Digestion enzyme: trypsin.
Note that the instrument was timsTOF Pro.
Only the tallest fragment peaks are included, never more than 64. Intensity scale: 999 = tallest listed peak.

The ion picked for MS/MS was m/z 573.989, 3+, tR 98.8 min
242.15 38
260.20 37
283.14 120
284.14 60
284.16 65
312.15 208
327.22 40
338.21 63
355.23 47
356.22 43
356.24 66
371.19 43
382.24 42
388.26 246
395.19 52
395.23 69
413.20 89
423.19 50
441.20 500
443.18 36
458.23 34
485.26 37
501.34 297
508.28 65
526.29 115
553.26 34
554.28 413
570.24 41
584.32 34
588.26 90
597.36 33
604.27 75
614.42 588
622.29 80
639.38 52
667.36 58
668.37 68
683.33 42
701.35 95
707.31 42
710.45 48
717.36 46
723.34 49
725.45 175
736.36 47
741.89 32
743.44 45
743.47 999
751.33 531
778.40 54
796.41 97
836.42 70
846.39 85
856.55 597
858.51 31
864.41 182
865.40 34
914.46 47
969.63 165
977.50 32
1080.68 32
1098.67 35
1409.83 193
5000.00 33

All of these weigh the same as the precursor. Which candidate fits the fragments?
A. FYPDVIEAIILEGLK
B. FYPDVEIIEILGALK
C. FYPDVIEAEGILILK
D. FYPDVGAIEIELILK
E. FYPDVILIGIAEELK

Answer: B
How many b and y ions match? 6 for A, 13 for B, 6 for C, 4 for D and 4 for E.

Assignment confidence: almost certain
Annotated peaks:
242.15: int LGA
260.20: y2
283.14: a2
312.15: int PDV
355.23: int ILGA
388.26: y4
441.20: int PDVE
485.26: int EIIE
501.34: y5
554.28: int PDVEI
604.27: b5-H2O
614.42: y6
622.29: b5
667.36: int PDVEII
723.34: a6
725.45: y7-H2O
743.47: y7
751.33: b6
836.42: a7
846.39: b7-H2O
856.55: y8
864.41: b7
969.63: y9
977.50: b8
1080.68: y10-H2O
1098.67: y10
1409.83: y13